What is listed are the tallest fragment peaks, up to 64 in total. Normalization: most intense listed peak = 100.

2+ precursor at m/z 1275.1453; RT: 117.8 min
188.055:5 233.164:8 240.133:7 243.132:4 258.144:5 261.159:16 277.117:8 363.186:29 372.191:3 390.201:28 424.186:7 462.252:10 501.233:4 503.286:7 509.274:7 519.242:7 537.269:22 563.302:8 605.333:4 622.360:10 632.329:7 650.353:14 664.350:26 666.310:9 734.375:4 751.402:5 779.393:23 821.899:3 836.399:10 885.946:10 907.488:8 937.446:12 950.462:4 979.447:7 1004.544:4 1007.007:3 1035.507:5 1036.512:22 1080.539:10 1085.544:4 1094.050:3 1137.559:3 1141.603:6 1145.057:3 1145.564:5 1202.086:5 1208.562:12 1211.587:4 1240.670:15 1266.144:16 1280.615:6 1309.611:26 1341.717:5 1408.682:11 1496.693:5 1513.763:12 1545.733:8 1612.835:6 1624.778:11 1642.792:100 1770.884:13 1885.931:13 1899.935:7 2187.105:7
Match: LFEFLEKPHVTGDVTGDTTVSEK
How sure: secure, 99%
Molecular formula: C114H177N27O39
Calculated monoisotopic mass: 2548.2697 Da
Mass error: +2.5 ppm
Intensity explained: 90%
Backbone bonds with an ion: 20 of 22
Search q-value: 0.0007
Assigned peaks: 233.164 (a2); 243.132 (LE internal); 258.144 (y2-H2O); 261.159 (b2); 277.117 (FE internal); 363.186 (y3); 372.191 (b3-H2O); 390.201 (b3); 424.186 (FEF internal); 462.252 (y4); 509.274 (a4); 519.242 (EFLE internal); 537.269 (b4); 563.302 (y5); 622.360 (a5); 650.353 (b5); 664.350 (y6); 751.402 (a6); 779.393 (b6); 821.899 (y16²⁺); 836.399 (y8); 885.946 (b16²⁺); 907.488 (b7); 937.446 (y9); 950.462 (y18²⁺); 1004.544 (b8); 1007.007 (y19²⁺); 1035.507 (b19-H2O²⁺); 1036.512 (y10); 1080.539 (y20²⁺); 1085.544 (b20-NH3²⁺); 1094.050 (b20²⁺); 1137.559 (b21²⁺); 1141.603 (b9); 1145.057 (y21²⁺); 1145.564 (y21²⁺ isotope); 1202.086 (b22²⁺); 1208.562 (y12); 1240.670 (b10); 1266.144 (precursor-H2O²⁺); 1309.611 (y13); 1341.717 (b11); 1408.682 (y14); 1513.763 (b13); 1545.733 (y15); 1612.835 (b14); 1624.778 (y16-H2O); 1642.792 (y16); 1770.884 (b16); 1885.931 (b17); 1899.935 (y18); 2187.105 (b20)

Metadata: Organism of origin: Arabidopsis thaliana. Sample details: material: seedling nuclei; time: 10 days old; genotype: DEK3-GFP wild type; treatment: GFP immunoprecipitation; extract: anti-GFP pull-down of cross-linked nuclear extract. Proteins were cut into peptides with trypsin. Note that the data were acquired on Q Exactive with HCD fragmentation.